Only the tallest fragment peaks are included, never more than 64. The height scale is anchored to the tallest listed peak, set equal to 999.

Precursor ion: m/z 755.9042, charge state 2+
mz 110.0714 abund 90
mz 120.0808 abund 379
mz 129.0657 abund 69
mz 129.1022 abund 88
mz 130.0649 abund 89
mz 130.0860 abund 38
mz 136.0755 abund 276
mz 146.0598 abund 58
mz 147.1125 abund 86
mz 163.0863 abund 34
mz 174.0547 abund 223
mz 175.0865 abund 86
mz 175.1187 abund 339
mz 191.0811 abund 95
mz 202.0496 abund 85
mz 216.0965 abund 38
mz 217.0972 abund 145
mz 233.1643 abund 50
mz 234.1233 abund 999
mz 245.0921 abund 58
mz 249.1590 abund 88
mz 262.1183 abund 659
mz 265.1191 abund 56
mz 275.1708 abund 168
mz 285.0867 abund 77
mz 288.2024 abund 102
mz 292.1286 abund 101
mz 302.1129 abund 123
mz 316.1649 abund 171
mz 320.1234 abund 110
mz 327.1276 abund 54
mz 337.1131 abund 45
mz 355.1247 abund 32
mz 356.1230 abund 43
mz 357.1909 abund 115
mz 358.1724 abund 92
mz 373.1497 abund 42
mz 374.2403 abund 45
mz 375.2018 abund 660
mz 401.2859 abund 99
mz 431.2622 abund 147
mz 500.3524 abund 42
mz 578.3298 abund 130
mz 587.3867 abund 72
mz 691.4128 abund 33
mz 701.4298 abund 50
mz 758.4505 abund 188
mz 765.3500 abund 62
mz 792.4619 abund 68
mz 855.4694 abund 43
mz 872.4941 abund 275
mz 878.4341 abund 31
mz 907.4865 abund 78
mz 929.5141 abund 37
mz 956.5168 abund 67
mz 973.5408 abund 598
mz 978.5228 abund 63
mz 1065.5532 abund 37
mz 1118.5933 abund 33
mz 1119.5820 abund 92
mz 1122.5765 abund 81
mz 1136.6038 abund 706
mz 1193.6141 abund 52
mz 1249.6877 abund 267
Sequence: NFLYTNGNSVIIR (firm)
Calculated mass: 1509.7940 Da; Error: -0.1 ppm; Share of listed intensity explained: 67%; Cleavages seen: 11 of 12; Neutral mass: 1509.794 Da; Order taken from the database: N1-F2
Assignments:
mz 110.0714 abund 90 (none)
mz 120.0808 abund 379 (imm(F))
mz 129.0657 abund 69 (none)
mz 129.1022 abund 88 (none)
mz 130.0649 abund 89 (none)
mz 130.0860 abund 38 (none)
mz 136.0755 abund 276 (imm(Y))
mz 146.0598 abund 58 (none)
mz 147.1125 abund 86 (none)
mz 163.0863 abund 34 (none)
mz 174.0547 abund 223 (none)
mz 175.0865 abund 86 (none)
mz 175.1187 abund 339 (y(1))
mz 191.0811 abund 95 (none)
mz 202.0496 abund 85 (none)
mz 216.0965 abund 38 (internal TN)
mz 217.0972 abund 145 (none)
mz 233.1643 abund 50 (none)
mz 234.1233 abund 999 (a(2))
mz 245.0921 abund 58 (b(2)-NH3)
mz 249.1590 abund 88 (none)
mz 262.1183 abund 659 (b(2))
mz 265.1191 abund 56 (internal YT)
mz 275.1708 abund 168 (none)
mz 285.0867 abund 77 (none)
mz 288.2024 abund 102 (y(2))
mz 292.1286 abund 101 (none)
mz 302.1129 abund 123 (none)
mz 316.1649 abund 171 (none)
mz 320.1234 abund 110 (none)
mz 327.1276 abund 54 (none)
mz 337.1131 abund 45 (none)
mz 355.1247 abund 32 (none)
mz 356.1230 abund 43 (none)
mz 357.1909 abund 115 (b(3)-H2O)
mz 358.1724 abund 92 (b(3)-NH3)
mz 373.1497 abund 42 (none)
mz 374.2403 abund 45 (none)
mz 375.2018 abund 660 (b(3))
mz 401.2859 abund 99 (y(3))
mz 431.2622 abund 147 (none)
mz 500.3524 abund 42 (y(4))
mz 578.3298 abund 130 (none)
mz 587.3867 abund 72 (y(5))
mz 691.4128 abund 33 (none)
mz 701.4298 abund 50 (y(6))
mz 758.4505 abund 188 (y(7))
mz 765.3500 abund 62 (none)
mz 792.4619 abund 68 (none)
mz 855.4694 abund 43 (y(8)-NH3)
mz 872.4941 abund 275 (y(8))
mz 878.4341 abund 31 (none)
mz 907.4865 abund 78 (none)
mz 929.5141 abund 37 (none)
mz 956.5168 abund 67 (y(9)-NH3)
mz 973.5408 abund 598 (y(9))
mz 978.5228 abund 63 (none)
mz 1065.5532 abund 37 (none)
mz 1118.5933 abund 33 (y(10)-H2O)
mz 1119.5820 abund 92 (y(10)-NH3)
mz 1122.5765 abund 81 (none)
mz 1136.6038 abund 706 (y(10))
mz 1193.6141 abund 52 (none)
mz 1249.6877 abund 267 (y(11))

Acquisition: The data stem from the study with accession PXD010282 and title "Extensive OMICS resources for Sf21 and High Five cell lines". Organisms in this study: Spodoptera frugiperda and Trichoplusia ni. Sample details: strain: Sf21; material: cells; extract: tryptic peptides, high pH reversed-phase prefractionated; method: MaxQuant Andromeda peak list, HCD FTMS. Proteins were proteolysed with trypsin. Peaks come from MaxQuant's processed lists, in which most multiply charged fragments are given as 1+.